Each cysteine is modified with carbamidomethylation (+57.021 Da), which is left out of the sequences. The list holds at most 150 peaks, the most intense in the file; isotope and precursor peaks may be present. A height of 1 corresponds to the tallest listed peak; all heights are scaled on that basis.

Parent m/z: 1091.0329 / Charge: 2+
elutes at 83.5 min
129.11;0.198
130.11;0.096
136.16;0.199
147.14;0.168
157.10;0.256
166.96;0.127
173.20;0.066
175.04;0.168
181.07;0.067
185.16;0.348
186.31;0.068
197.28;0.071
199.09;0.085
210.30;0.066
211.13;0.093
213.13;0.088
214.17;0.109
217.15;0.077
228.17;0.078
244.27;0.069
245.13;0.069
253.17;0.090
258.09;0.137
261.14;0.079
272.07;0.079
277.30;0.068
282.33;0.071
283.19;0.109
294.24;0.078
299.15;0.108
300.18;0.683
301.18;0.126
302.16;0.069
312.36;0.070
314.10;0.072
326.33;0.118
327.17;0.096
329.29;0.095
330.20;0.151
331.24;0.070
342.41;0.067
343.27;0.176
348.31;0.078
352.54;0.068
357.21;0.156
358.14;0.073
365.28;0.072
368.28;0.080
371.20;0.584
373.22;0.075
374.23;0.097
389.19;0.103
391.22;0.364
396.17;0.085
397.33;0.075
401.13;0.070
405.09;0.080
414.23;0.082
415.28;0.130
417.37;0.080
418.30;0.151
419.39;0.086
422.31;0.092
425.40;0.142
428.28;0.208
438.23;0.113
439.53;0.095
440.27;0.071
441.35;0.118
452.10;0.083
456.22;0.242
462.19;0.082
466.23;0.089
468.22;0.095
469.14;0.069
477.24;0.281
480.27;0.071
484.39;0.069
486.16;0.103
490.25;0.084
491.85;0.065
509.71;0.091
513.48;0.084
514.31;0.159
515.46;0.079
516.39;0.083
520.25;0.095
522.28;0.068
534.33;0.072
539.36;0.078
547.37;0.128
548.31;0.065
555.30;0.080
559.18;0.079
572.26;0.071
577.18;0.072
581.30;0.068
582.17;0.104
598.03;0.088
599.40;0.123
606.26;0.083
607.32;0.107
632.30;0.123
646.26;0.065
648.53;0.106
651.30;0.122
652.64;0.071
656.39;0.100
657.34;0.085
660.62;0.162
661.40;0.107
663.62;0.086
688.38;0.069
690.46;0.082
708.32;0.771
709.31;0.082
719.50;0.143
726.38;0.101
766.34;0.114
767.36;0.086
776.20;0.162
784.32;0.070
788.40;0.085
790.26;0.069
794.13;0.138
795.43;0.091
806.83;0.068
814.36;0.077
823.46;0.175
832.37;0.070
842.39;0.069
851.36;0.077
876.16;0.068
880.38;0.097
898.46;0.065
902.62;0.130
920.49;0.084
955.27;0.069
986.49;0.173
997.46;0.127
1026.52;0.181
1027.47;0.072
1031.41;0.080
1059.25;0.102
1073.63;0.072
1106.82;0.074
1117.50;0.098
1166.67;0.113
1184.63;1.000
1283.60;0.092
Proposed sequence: ALDALGDQNVPTYDGPYPFK [confident, 99%]
Molecular formula: C100H145N23O32; Monoisotopic mass: 2180.0426 Da; Error: +4.0 ppm; Intensity explained: 36%; Cleavages seen: 15 of 19; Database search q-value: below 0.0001; Organism: Salmonella phage; Order not shown by the fragments: A1-L2, G6-D7, P11-T12, P16-Y17
Annotation:
147.14,y1
294.24,y2
391.22,y3
651.30,y5
708.32,y6
823.46,y7
986.49,y8
1184.63,y10
1283.60,y11
185.16,b2
300.18,b3
371.20,b4
484.39,b5
656.39,b7
784.32,b8
898.46,b9
997.46,b10
129.11,y1-18
373.22,y3-18
374.23,y3-17
466.23,b5-18
766.34,b8-18
880.38,b9-18
157.10,a2
343.27,a4
456.22,a5
136.16,immonium Y
709.31,y6 13C

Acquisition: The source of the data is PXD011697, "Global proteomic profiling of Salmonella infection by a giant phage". Sample organism: Salmonella phage SPN3US. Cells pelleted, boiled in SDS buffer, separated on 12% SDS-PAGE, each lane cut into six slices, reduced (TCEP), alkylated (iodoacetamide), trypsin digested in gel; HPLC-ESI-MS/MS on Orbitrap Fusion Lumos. Recorded for this sample: material: cells; medium: M9CA medium with glucose. Proteolysis: trypsin. MS/MS acquired on Orbitrap Fusion Lumos. Fragments were measured at unit resolution, so match them within 0.5 m/z.